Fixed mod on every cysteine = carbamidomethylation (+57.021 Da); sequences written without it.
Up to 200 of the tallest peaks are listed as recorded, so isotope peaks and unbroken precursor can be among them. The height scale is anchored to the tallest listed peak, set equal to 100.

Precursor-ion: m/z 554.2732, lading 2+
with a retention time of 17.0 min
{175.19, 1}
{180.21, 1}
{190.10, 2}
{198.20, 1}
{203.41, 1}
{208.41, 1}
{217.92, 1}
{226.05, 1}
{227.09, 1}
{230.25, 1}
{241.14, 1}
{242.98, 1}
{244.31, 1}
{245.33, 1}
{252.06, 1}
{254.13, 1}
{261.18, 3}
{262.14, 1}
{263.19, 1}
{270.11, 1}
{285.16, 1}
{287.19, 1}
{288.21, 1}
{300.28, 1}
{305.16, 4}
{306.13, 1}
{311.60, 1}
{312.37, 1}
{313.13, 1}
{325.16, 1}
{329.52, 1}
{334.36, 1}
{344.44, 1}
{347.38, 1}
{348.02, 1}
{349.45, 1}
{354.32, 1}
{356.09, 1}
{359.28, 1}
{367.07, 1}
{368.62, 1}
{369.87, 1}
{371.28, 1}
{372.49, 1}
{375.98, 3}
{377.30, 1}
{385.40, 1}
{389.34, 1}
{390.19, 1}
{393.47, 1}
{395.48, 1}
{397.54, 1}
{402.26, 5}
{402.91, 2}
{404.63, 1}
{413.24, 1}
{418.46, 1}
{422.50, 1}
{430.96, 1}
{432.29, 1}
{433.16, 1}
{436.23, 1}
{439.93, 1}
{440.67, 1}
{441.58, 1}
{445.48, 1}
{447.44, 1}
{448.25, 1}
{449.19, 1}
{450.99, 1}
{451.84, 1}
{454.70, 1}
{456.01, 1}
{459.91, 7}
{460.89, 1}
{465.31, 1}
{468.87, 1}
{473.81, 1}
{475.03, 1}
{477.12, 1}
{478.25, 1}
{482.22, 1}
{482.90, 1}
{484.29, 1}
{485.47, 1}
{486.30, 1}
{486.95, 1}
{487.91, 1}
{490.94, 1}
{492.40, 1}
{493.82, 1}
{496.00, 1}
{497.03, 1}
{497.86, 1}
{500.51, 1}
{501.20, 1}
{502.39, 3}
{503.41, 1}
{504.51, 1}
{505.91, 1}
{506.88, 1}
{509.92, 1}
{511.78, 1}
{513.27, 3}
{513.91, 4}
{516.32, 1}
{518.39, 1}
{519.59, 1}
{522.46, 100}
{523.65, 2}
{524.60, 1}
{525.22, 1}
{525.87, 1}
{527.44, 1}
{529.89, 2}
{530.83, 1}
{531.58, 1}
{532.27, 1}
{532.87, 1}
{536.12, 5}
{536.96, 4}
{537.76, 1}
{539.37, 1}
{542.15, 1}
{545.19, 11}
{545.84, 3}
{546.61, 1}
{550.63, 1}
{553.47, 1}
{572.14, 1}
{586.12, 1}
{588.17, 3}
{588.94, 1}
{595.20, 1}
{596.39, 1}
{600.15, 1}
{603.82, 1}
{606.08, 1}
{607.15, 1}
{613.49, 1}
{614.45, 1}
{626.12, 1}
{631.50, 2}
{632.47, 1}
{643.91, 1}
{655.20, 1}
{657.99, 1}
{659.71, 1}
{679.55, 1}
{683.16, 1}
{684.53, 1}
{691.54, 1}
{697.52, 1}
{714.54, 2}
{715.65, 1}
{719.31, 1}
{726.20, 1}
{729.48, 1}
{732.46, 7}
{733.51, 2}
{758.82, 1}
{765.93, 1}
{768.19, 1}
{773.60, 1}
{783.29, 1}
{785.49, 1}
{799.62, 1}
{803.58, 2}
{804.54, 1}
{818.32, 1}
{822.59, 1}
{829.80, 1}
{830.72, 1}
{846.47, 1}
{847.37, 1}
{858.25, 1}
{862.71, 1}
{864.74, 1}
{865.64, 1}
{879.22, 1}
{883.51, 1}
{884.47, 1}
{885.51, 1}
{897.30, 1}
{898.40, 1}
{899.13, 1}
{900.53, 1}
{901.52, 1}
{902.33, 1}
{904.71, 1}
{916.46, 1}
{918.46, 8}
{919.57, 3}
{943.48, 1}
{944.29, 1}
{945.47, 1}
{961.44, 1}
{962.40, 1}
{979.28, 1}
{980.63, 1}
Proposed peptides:
1. (+42.01)-M(+15.99)DATELKNK, very high, 99%
Formula: C45H78N12O18S
Calculated mass: 1106.5278 Da
Precursor mass error: +3.7 ppm
Explained intensity: 25%
Source protein: Stress-induced protein sti1, putative (Tb05.26K5.210, Q57ZX0)
Location: 1-9
Measured neutral mass: 1106.532 Da
Order not shown by the fragments: L6-K7, N8-K9
Fragment assignments: 261.18 = y2 +NK, 502.39 = y4 +LK, 631.50 = y5 +E, 732.46 = y6 +T, 803.58 = y7 +A, 402.26 = y7²⁺, 918.46 = y8 +D, 459.91 = y8²⁺, 190.10 = b1 +(+42.01)-M(+15.99), 305.16 = b2 +D, 588.17 = b5-H2O, 545.19 = parent-H2O²⁺, 503.41 = y4 iso1, 632.47 = y5 iso1, 733.51 = y6 iso1, 804.54 = y7 iso1, 919.57 = y8 iso1

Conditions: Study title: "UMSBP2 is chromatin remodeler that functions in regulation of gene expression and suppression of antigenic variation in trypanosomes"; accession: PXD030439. Organism of origin: Trypanosoma brucei. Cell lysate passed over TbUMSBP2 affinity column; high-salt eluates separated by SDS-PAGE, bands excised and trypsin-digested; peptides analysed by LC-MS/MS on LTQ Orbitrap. Sample details: material: cell lysate; treatment: affinity pull-down with TbUMSBP2 bait; extract: high-salt eluate, SDS-PAGE gel band, tryptic digest. For digestion, trypsin was used. The peptide ions were fragmented by CID; the mass spectrometer was LTQ Orbitrap. Fragment m/z values are accurate only to about 0.5.